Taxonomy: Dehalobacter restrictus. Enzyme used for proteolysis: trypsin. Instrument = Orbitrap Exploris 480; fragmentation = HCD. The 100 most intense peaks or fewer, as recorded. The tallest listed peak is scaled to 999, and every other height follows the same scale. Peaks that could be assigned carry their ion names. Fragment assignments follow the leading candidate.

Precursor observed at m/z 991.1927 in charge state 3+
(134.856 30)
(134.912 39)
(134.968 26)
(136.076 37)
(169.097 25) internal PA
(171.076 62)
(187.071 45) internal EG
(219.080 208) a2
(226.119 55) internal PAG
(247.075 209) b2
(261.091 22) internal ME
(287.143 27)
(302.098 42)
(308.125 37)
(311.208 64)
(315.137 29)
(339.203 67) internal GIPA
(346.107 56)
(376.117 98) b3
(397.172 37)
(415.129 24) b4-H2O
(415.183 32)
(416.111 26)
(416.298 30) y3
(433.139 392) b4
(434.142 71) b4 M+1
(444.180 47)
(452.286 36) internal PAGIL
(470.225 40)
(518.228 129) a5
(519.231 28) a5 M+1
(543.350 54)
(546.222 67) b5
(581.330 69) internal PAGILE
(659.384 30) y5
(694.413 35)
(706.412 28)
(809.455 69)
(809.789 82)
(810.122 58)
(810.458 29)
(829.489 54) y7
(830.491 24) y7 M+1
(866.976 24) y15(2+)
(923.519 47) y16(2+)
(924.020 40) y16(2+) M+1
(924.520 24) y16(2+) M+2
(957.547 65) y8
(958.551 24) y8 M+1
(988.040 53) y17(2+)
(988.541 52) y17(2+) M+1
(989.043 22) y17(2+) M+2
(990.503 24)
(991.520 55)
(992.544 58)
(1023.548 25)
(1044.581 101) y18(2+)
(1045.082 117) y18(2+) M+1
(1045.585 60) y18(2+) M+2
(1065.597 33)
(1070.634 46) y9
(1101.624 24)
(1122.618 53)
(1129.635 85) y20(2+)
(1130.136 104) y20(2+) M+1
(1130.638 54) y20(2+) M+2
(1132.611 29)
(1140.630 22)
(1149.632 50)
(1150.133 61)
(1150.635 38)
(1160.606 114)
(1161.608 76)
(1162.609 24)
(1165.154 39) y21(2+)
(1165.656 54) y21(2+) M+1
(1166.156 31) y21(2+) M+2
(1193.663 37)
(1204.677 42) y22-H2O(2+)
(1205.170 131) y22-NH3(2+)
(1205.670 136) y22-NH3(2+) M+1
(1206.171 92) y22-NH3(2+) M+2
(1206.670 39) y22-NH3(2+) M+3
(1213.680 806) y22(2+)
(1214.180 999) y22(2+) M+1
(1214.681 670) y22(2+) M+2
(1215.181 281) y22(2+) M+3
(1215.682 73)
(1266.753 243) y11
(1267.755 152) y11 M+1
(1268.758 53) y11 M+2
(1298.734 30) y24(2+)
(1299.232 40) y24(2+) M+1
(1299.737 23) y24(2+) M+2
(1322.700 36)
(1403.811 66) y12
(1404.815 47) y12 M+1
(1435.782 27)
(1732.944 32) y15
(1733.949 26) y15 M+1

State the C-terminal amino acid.
Lysine (K).

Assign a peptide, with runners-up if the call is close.
DMEGIPAGILEINSQHPVIQGINELRK [0.99]